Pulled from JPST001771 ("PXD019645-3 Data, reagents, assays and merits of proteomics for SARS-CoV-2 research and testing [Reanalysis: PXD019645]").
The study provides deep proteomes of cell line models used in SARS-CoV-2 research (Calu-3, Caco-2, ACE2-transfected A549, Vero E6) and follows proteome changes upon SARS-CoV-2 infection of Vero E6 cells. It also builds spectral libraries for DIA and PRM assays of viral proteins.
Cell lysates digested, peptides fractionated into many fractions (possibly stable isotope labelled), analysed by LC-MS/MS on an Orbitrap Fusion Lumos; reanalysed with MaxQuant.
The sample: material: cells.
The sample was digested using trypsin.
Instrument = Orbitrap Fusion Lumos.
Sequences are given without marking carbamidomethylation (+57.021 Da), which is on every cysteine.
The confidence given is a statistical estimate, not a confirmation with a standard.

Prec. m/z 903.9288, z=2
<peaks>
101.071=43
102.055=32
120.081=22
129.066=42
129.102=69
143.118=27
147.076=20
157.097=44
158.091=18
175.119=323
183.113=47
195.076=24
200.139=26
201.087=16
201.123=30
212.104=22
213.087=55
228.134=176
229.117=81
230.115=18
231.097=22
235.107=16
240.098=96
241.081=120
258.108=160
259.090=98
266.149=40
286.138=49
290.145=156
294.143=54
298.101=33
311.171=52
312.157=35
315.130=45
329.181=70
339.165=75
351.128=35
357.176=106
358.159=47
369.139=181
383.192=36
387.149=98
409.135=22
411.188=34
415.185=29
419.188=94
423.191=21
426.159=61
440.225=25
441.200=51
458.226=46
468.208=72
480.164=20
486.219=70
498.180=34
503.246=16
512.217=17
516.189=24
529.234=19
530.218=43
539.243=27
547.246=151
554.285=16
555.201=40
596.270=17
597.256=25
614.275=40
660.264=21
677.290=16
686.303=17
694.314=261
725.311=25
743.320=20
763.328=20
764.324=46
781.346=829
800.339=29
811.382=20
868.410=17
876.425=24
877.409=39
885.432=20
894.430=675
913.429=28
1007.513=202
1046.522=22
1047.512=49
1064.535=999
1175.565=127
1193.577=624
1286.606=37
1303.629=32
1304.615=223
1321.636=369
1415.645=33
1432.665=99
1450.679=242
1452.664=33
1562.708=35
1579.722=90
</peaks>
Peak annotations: 175.119 y1; 290.145 y2; 419.188 y3; 547.246 y4; 694.314 y5; 781.346 y6; 894.430 y7; 1007.513 y8; 1064.535 y9; 1193.577 y10; 1321.636 y11; 1450.679 y12; 1579.722 y13; 868.410 y15^2; 129.066 b2; 228.134 b3; 357.176 b4; 486.219 b5; 614.275 b6; 743.320 b7; 800.339 b8; 913.429 b9; 158.091 y1-17; 529.234 y4-18; 530.218 y4-17; 677.290 y5-17; 763.328 y6-18; 764.324 y6-17; 876.425 y7-18; 877.409 y7-17; 1046.522 y9-18; 1047.512 y9-17; 1175.565 y10-18; 1303.629 y11-18; 1304.615 y11-17; 1432.665 y12-18; 339.165 b4-18; 468.208 b5-18; 596.270 b6-18; 597.256 b6-17; 725.311 b7-18; 101.071 a2; 200.139 a3; 329.181 a4; 458.226 a5; 885.432 a9; 129.102 GV-28 internal; 157.097 GV internal; 183.113 LS-18 internal; 201.123 LS internal; 229.117 VE internal; 230.115 EQ-28 internal; 231.097 EE-28 internal; 235.107 SF internal; 240.098 EQ-18 internal; 241.081 EE-18 internal; 258.108 EQ internal; 259.090 EE internal; 286.138 GVE internal; 315.130 QEG internal; 358.159 VEE internal; 369.139 EEQ-18 internal; 387.149 EEQ internal; 516.189 EEQE internal; 102.055 immonium E; 120.081 immonium F
Peptide call: AGVEEQEGLLSFQEDR - 0.99
PTMs: none
Theoretical neutral mass: 1805.8432 Da
Precursor mass error: -0.1 ppm
Share of listed intensity explained: 88%
Bonds covered: 15 of 15